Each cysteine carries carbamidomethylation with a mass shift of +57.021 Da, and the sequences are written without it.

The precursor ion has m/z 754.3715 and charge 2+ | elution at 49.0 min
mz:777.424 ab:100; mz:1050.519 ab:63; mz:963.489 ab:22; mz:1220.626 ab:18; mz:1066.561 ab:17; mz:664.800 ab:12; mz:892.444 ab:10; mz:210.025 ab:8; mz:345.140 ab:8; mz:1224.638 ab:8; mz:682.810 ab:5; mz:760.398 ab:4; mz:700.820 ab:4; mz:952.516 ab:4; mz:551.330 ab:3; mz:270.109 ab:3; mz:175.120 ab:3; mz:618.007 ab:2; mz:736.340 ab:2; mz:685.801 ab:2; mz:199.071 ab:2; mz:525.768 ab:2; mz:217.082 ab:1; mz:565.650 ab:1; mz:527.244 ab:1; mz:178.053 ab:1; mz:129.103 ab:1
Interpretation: DTAGLSADPETFKR 99%
Modified residues: none | Elemental formula: C64H102N18O24 | Precursor error: -2.0 ppm | Share of listed intensity explained: 78% | Cleavages seen: 9 of 13 | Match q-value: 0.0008
Peak labels:
ion	m/z
y(1) +R	175.120
y(4) +TFK	551.330
y(6) +PE	777.424
y(7) +D	892.444
y(8) +A	963.489
y(9) +S	1050.519
y(9)++	525.768
y(11) +GL	1220.626
b(2) +DT	217.082
b(4) +AG	345.140
y(6)-NH3	760.398
b(2)-H2O	199.071
b(3)-H2O	270.109
b(6)-H2O	527.244

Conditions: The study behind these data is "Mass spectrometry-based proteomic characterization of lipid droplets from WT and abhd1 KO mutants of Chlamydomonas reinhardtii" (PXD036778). The sample analysed here came from Chlamydomonas reinhardtii. Lipid droplets were isolated from nitrogen-starved Chlamydomonas reinhardtii wild type and two abhd1 insertional knockout mutants. Label-free proteomics compares the LD protein composition between the mutants and wild type, with three replicates each. Recorded for this sample: material: isolated lipid droplets; treatment: nitrogen starvation; genotype: wild type. Enzymatic digestion was performed using trypsin. Note that the instrument was Q Exactive HF.